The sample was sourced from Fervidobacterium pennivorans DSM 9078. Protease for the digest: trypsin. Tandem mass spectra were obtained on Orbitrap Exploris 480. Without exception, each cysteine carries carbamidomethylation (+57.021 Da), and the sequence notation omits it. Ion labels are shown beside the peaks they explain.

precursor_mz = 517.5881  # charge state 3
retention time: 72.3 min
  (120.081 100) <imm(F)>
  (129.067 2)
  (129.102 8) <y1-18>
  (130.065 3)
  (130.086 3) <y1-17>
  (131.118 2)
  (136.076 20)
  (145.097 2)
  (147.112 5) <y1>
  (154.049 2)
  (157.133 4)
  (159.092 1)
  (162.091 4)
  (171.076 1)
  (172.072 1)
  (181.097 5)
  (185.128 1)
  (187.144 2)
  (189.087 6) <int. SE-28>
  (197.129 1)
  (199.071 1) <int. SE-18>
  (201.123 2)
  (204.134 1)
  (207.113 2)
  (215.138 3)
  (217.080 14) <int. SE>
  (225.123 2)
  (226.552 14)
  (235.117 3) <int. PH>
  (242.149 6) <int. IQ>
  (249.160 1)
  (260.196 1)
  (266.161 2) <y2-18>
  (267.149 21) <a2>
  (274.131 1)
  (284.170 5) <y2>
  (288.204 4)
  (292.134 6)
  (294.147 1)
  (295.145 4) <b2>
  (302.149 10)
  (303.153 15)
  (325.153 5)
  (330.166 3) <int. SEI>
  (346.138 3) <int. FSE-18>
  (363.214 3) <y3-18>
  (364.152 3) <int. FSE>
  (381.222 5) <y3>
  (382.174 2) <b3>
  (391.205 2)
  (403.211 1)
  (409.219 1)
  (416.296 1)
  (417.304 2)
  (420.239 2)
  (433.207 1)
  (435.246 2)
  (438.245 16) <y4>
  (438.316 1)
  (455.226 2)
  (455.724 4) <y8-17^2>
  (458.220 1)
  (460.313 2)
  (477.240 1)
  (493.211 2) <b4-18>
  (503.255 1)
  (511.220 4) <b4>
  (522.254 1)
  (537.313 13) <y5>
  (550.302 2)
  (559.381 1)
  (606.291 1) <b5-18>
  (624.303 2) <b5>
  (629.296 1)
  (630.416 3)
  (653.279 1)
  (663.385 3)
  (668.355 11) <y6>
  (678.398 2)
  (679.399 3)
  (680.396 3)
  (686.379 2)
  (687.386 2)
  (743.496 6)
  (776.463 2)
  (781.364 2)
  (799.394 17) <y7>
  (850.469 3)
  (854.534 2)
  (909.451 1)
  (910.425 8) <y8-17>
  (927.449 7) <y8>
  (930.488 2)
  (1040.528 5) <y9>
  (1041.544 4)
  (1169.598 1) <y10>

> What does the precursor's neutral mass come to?
1549.742 Da, obtained as 3 × (m/z − 1.00728).

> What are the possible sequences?
FFSEIQMMVGPHK
Conf.: secure
Likely also present: YQLAVSLLK (2+, m/z 517.82): y2 260.196, y4 460.313, y5 559.381, y6 630.416, y7 743.496